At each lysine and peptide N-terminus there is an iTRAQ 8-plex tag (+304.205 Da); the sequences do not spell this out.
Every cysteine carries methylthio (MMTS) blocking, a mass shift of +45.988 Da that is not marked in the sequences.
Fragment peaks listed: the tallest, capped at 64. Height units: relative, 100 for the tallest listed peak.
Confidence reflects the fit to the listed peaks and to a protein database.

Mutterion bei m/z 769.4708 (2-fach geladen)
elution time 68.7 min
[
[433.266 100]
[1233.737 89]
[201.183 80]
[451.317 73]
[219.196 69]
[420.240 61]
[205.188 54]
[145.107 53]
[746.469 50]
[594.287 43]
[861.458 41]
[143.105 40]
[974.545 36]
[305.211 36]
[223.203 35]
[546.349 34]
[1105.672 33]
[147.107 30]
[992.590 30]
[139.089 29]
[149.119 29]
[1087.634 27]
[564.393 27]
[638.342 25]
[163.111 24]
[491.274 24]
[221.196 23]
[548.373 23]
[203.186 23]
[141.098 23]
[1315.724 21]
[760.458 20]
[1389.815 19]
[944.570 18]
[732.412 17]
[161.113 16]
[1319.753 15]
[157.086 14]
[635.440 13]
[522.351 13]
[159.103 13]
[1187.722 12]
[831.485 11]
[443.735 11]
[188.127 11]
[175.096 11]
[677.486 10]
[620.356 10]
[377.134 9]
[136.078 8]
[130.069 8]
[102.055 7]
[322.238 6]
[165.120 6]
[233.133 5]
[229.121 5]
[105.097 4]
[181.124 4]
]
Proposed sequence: QLGEEILK 0.99
Modifications: only the fixed ones
Formula: C55[13C]14H120N16[15N]2O20
Precursor error: -4.3 ppm
Intensity explained: 31%
Cleavages seen: 6 of 7
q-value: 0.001
Peak labels:
immonium E	102.055
tag ion	305.211
b1	433.266
y1	451.317
b2	546.349
y2	564.393
y3	677.486
b4	732.412
p-H2O^2+	760.458
b5	861.458
b6	974.545
y6	992.590
b7	1087.634
y7	1105.672

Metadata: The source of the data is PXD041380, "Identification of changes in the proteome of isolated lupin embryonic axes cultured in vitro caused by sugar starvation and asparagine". The study's record names Lupinus albus and Lupinus mutabilis. Experimental condition: material: embryonic axes; time: 96 h in vitro culture; medium: Heller medium. Digestion protease: trypsin. Spectrometer: Q Exactive.